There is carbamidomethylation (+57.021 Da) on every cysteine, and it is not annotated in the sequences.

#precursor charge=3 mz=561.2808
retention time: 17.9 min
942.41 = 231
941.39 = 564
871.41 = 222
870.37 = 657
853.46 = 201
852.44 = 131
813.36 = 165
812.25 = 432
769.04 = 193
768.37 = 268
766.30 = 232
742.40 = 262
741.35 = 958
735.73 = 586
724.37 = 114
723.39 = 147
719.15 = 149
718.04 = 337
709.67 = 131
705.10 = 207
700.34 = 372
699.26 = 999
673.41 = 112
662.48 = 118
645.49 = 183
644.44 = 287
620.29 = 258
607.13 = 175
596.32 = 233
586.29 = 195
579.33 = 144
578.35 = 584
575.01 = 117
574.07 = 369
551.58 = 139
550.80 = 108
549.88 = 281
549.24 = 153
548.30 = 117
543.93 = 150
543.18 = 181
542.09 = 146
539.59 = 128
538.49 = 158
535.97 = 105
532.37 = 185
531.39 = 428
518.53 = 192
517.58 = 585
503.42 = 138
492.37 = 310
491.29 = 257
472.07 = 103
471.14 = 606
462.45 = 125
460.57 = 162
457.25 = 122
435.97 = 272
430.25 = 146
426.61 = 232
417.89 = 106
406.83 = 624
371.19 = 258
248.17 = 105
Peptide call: TQVQELLEYSNETK (prob. 0.99)
Modified residues: none; Chemical formula: C72H116N18O28; Calculated monoisotopic mass: 1680.8206 Da; Intensity explained: 53%; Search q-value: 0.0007
Assigned peaks: 248.17 [y2], 491.29 [y4], 578.35 [y5], 741.35 [y6], 870.37 [y7], 435.97 [y7++], 492.37 [y8++], 457.25 [b4], 586.29 [b5], 699.26 [b6], 812.25 [b7], 406.83 [b7++], 941.39 [b8], 471.14 [b8++], 596.32 [b10++], 718.04 [b12++], 768.37 [b13++], 579.33 [y5 isotope], 700.34 [b6 isotope], 742.40 [y6 isotope], 813.36 [b7 isotope], 871.41 [y7 isotope], 942.41 [b8 isotope]

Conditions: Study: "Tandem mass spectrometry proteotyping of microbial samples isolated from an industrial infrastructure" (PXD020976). Digestion protease: trypsin. These spectra were measured on LTQ Orbitrap. Fragment tolerance: 0.5 m/z.